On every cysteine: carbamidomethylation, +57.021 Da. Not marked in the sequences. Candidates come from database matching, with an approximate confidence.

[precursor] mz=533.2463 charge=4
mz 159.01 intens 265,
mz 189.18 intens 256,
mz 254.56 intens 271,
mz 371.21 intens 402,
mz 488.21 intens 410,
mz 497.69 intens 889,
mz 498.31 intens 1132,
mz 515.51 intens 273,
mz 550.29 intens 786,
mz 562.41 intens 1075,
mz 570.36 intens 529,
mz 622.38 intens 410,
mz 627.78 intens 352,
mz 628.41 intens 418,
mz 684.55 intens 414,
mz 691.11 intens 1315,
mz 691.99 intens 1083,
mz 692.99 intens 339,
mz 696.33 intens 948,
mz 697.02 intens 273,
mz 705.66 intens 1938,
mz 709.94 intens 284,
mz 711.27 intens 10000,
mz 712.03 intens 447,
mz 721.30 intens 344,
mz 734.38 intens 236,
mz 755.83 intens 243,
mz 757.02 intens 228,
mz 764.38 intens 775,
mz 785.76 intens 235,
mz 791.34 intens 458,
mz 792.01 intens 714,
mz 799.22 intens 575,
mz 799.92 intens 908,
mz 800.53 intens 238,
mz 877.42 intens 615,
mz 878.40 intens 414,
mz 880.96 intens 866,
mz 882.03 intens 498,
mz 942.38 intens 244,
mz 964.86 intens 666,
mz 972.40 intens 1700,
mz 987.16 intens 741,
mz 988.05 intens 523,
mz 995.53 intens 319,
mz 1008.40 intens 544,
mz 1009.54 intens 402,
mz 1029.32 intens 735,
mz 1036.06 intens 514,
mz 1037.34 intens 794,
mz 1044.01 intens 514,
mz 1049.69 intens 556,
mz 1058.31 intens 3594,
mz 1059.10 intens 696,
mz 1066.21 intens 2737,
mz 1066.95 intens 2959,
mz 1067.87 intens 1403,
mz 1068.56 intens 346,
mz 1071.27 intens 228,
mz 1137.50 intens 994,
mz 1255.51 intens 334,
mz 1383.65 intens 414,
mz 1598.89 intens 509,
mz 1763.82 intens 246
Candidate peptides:
1) GNEMTDVLMEFPELHDPR | 0.60
Precursor neutral mass: 2128.956 Da
Peak labels:
y9^2+: 570.36
y11: 1383.65

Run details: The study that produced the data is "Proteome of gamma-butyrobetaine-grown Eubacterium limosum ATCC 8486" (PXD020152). Organism(s): Eubacterium limosum. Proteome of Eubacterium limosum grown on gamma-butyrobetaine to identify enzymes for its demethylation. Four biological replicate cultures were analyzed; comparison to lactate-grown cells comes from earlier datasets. Conditions of this sample: strain: ATCC 8486; genome: CP019962.1; material: cells; treatment: gamma-butyrobetaine as growth substrate; dose: 50 mM; medium: defined anaerobic low salt medium. Enzyme: trypsin. Tandem mass spectra were obtained on Orbitrap Fusion. Fragments were measured at unit resolution, so match them within 0.5 m/z.